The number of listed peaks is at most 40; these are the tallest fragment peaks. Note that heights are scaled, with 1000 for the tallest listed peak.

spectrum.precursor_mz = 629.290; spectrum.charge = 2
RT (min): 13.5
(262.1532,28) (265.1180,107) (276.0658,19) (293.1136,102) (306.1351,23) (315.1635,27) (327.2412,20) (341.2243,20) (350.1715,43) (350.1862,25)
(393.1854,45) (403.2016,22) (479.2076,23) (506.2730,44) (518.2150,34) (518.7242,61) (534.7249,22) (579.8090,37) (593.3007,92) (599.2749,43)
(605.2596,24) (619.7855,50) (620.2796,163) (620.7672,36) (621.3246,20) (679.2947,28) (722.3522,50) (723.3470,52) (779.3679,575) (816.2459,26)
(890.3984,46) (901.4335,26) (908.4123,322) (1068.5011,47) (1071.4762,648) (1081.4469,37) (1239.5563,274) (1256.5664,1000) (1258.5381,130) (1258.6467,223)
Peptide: SVYEGESLMSR, 99%
Mods: none
Chemical formula: C52H84N14O20S
Explained intensity: 51%
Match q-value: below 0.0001
From protein: YD repeat protein (Amuc_0036, B2UL94)
Protein positions: 1603-1613
Measured neutral mass: 1256.565 Da
Order taken from the database: S1-V2, S10-R11
Interpreted peaks:
- y2, 262.1532
- y3, 393.1854
- y4, 506.2730
- y5, 593.3007
- y6, 722.3522
- y7, 779.3679
- y8, 908.4123
- y9, 1071.4762
- b3, 350.1715
- b4, 479.2076
- y8-H2O, 890.3984
- b5-H2O, 518.2150
- prec-H2O^2, 620.2796
- prec-NH3^2, 620.7672
- YE-CO internal, 265.1180
- YE internal, 293.1136

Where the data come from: The biological source of the sample is Akkermansia muciniphila ATCC BAA-835. Sample conditions: strain: ATCC BAA-835; treatment: monoculture; medium: BHI base medium; material: cell pellet; time: 24 h. Protease: trypsin. Source instrument: timsTOF Pro.